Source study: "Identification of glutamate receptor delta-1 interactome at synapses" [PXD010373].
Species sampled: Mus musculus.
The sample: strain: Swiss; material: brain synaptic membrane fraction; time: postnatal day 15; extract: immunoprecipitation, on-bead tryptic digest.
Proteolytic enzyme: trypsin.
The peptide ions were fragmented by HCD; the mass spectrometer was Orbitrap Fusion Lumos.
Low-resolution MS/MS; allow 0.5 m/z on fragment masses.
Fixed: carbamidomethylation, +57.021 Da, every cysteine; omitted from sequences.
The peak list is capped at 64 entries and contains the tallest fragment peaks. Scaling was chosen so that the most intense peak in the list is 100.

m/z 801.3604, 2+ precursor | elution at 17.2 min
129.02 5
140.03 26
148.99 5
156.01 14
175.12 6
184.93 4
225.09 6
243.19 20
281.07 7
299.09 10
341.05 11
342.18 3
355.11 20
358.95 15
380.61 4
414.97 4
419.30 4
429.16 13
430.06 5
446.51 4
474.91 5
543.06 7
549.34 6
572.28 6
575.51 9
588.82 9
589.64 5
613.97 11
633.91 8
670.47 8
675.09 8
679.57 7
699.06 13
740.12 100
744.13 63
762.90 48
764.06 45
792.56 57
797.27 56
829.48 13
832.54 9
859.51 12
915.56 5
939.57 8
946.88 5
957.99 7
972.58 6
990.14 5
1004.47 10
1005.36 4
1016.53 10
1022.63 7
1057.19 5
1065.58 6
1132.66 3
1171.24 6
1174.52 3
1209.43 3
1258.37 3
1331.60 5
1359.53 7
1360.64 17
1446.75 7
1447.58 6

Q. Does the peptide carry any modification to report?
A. The answer is no.

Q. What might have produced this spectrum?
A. SSSPRGEASSLNGESH (confidence 99%)

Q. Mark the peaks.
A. y1 (156.01) | b2 (175.12) | y2-H2O (225.09) | y2 (243.19) | b4-H2O (341.05) | y3-NH3 (355.11) | b4 (358.95) | y4 (429.16) | y4 iso1 (430.06) | y5 (543.06) | b6 (572.28) | precursor-H2O^2 (792.56) | b9 (859.51) | a14 (1331.60) | b14 (1359.53) | b15 (1446.75) | b15 iso1 (1447.58)